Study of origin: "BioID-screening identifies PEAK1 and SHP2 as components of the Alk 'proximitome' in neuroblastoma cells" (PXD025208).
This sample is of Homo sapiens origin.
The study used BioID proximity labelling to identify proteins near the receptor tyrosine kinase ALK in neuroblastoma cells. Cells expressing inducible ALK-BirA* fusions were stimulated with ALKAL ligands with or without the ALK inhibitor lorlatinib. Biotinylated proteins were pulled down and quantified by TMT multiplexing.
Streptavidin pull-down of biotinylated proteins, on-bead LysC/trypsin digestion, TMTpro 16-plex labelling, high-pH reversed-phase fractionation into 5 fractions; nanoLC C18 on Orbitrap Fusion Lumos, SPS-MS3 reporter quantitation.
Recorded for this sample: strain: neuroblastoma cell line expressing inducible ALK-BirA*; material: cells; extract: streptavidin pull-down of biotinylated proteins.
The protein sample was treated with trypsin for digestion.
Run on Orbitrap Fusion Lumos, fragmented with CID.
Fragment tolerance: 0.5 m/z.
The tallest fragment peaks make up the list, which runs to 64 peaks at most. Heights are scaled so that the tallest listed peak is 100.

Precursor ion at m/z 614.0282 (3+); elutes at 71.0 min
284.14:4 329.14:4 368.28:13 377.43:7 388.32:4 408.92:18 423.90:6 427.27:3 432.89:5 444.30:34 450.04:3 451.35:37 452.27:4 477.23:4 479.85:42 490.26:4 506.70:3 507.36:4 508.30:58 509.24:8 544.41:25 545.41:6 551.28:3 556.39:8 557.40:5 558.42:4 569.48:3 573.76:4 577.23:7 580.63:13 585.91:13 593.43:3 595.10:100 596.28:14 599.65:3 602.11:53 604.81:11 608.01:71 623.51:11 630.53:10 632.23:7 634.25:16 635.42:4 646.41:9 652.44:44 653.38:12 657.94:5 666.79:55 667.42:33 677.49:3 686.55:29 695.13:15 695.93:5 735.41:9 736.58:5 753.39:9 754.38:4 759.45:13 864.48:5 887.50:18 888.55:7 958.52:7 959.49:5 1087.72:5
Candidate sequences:
- (tmtpro)-LDILGAAETGSGK(tmtpro)	almost certain, 99%
PTMs: a TMTpro tag on the N-terminus and a TMTpro tag on K13 | Calculated mass: 1839.0599 Da | Precursor error: +1.6 ppm
Peak identities:
- y1, 451.35
- y2, 508.30
- y4, 652.44
- y5, 753.39
- y7^2, 477.23
- b3, 646.41
- b4, 759.45
- b5^2, 408.92
- b6, 887.50
- b6^2, 444.30
- b7, 958.52
- b7^2, 479.85
- b8, 1087.72
- b8^2, 544.41
- b9^2, 595.10
- b10^2, 623.51
- b11^2, 666.79
- y2-18, 490.26
- y5-18, 735.41
- y6-18, 864.48
- b9-18^2, 585.91
- b12-18^2, 686.55
- p-18^3, 608.01
- y1+i, 452.27
- y2+i, 509.24
- y4+i, 653.38
- y5-18+i, 736.58
- y5+i, 754.38
- b6+i, 888.55
- b7+i, 959.49